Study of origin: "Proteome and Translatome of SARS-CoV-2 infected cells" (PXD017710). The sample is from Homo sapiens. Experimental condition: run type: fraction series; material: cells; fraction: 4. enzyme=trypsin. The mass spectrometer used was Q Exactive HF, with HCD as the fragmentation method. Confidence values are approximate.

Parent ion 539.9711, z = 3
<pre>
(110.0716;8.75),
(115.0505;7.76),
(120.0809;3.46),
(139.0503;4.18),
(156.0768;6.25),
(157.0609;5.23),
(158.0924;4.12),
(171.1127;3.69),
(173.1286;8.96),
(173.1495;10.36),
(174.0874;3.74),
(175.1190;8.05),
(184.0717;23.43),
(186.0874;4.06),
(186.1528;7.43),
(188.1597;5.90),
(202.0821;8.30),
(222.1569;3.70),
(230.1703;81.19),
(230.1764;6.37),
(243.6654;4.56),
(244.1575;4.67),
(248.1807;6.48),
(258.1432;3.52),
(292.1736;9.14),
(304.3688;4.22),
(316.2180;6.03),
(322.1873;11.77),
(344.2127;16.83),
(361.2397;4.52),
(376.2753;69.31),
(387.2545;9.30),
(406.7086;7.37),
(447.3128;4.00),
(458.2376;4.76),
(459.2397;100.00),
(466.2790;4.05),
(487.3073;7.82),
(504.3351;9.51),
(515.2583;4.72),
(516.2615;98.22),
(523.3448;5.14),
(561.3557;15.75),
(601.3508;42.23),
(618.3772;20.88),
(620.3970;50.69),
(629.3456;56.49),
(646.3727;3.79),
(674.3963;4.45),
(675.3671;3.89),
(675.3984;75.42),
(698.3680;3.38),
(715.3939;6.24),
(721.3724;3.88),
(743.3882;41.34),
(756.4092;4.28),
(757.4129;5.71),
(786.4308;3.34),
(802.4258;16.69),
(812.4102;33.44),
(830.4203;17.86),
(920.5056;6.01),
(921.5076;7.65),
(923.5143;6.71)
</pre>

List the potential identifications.
[+229.1629]-GGDGINSIGGGQK[+229.1629] (very strong, 99%)

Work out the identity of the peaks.
mz,ion
459.2397,b3
516.2615,b4
230.1703,intact tag
675.3984,y5
376.2753,y1
629.3456,b5
601.3508,y4-NH3
743.3882,b6
812.4102,b7-H2O
184.0717,internal-NS-H2O
618.3772,y4
830.4203,b7
344.2127,b2
802.4258,a7
561.3557,y3
504.3351,y2
202.0821,internal-NS
487.3073,y2-NH3
115.0505,internal-GG
715.3939,a6
316.2180,a2
244.1575,y2-NH3++
158.0924,internal-GQ-CO
186.0874,internal-GQ
174.0874,internal-NS-CO
171.1127,internal-GI
258.1432,internal-SIG